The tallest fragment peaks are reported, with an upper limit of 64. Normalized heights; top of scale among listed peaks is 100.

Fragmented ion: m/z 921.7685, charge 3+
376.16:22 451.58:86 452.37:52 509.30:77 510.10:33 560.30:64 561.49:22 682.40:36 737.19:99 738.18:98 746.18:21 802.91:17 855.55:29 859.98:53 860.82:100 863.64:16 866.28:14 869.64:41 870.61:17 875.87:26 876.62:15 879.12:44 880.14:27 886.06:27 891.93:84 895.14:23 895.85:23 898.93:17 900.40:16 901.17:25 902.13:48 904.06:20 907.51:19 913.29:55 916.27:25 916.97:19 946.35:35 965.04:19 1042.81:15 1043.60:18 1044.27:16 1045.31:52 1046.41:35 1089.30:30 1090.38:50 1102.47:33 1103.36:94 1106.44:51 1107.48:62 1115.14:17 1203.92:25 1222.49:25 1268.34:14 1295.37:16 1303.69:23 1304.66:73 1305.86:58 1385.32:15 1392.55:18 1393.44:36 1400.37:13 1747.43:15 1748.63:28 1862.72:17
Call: [+229.1629]-EC[+57.0215]C[+57.0215]H[+57.0215]GDLLEC[+57.0215]ADDRADLAK[+229.1629]
Confidence: 0.85
PTMs: a TMT 6/10/11-plex tag on the N-terminus, carbamidomethylation on C2, carbamidomethylation on C3, carbamidomethylation on H4, carbamidomethylation on C10 and a TMT 6/10/11-plex tag on K19; Elemental formula: C106[13C]8H185N31[15N]2O40S3; Error: +0.3 ppm; Bonds covered: 8 of 18; Precursor neutral mass: 2762.284 Da
Annotated peaks:
y1 376.16
y3 560.30
y5 746.18
y7(2+) 509.30
y10(2+) 682.40
y13(2+) 859.98
y15(2+) 946.35
y16(2+) 1042.81
b6 1045.31
b9 1400.37
b16(2+) 1102.47
y3 iso1 561.49
b6 iso1 1046.41

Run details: The sample derives from Mus musculus. Digestion enzyme: trypsin. Frag. method: CID. MS2 resolution: low (0.5 m/z tolerance).